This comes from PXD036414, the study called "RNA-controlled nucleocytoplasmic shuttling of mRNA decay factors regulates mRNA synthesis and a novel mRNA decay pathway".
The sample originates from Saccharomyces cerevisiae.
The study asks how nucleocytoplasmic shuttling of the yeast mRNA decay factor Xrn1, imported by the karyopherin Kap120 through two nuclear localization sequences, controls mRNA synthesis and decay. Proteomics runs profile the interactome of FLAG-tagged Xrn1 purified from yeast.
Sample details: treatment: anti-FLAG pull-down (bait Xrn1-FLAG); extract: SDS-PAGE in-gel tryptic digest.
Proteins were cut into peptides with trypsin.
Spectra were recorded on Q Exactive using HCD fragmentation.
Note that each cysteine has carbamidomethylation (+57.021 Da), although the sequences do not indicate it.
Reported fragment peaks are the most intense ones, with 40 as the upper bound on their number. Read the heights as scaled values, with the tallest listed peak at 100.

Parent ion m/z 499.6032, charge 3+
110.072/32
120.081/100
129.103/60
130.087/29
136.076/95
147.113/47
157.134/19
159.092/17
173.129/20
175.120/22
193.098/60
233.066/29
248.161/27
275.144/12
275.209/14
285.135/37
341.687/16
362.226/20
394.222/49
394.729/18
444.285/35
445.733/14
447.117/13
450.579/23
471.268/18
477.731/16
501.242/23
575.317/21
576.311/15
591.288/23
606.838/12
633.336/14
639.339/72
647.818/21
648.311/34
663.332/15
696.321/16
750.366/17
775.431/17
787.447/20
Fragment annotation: 147.113 (y1); 248.161 (y2); 444.285 (y4); 787.447 (y7); 394.222 (y7++); 606.838 (y11++); 450.579 (y12+++); 285.135 (b2); 477.731 (b8++); 129.103 (y1-H2O); 130.087 (y1-NH3); 362.226 (y7-CH4SO++); 110.072 (imm(H)); 120.081 (imm(F))
Proposed sequence: FHKPEAPM[+15.9949]VPVTK (firm, 99%)
Modified residues: oxidation on M8 | Molecular formula: C69H109N17O18S | Theoretical neutral mass: 1495.7857 Da | Share of listed intensity explained: 44% | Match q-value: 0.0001 | Source protein: Eisosome protein SEG1 (SEG1, Q04279) | Neutral mass: 1495.788 Da | Order taken from the database: K3-A6, P7-M8, P10-V11